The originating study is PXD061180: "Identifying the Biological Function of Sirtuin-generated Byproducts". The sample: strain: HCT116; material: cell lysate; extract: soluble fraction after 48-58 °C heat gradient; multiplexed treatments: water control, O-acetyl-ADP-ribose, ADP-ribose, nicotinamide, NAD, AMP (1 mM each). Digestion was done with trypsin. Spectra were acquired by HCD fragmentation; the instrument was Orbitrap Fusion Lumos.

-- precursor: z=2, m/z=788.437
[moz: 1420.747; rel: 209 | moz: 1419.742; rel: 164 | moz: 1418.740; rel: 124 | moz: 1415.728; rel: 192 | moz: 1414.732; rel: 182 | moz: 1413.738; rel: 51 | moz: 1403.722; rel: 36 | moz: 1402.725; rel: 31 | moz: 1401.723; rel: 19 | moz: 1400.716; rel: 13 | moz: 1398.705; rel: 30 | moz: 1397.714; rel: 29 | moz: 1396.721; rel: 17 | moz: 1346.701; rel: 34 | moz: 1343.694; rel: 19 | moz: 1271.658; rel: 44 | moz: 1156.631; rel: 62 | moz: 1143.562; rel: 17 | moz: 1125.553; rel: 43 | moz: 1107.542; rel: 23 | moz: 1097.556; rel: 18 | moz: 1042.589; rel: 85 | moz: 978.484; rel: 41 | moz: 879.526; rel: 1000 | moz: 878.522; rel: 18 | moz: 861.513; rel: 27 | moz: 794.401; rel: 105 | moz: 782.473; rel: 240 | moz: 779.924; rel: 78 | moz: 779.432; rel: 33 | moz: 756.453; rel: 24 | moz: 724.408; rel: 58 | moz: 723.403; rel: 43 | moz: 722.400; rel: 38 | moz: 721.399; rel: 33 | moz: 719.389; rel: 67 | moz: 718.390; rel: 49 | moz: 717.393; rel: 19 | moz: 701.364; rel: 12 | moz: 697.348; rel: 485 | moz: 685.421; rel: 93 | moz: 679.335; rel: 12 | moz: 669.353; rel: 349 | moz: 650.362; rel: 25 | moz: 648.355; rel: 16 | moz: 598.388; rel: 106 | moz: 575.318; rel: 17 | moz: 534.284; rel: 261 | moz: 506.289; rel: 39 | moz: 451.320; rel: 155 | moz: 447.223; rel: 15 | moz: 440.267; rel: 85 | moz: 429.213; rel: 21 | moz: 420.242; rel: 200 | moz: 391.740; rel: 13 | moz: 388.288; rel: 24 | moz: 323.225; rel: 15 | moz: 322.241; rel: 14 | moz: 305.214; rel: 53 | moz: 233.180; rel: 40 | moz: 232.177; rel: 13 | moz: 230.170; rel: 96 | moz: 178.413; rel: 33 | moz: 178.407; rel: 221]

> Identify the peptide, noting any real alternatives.
[TMTpro]-DNYPPSFK[TMTpro]
Assignment confidence: firm

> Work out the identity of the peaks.
305.214 -> intact tag | 391.740 -> y4++ | 420.242 -> b1+ | 429.213 -> int PPSF | 440.267 -> y5++ | 451.320 -> y1+ | 506.289 -> a2+ | 534.284 -> b2+ | 598.388 -> y2+ | 669.353 -> a3+ | 679.335 -> b3-H2O+ | 685.421 -> y3+ | 697.348 -> b3+ | 779.432 -> precursor-H2O++ | 779.924 -> precursor-NH3++ | 782.473 -> y4+ | 794.401 -> b4+ | 861.513 -> y5-H2O+ | 879.526 -> y5+ | 978.484 -> b6+ | 1042.589 -> y6+ | 1097.556 -> a7+ | 1107.542 -> b7-H2O+ | 1125.553 -> b7+ | 1156.631 -> y7+

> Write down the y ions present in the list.
y1, y2, y3, y4, y5, y6 and y7.

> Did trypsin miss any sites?
No site was missed.

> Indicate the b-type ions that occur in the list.
b1, b2, b3, b4, b6 and b7.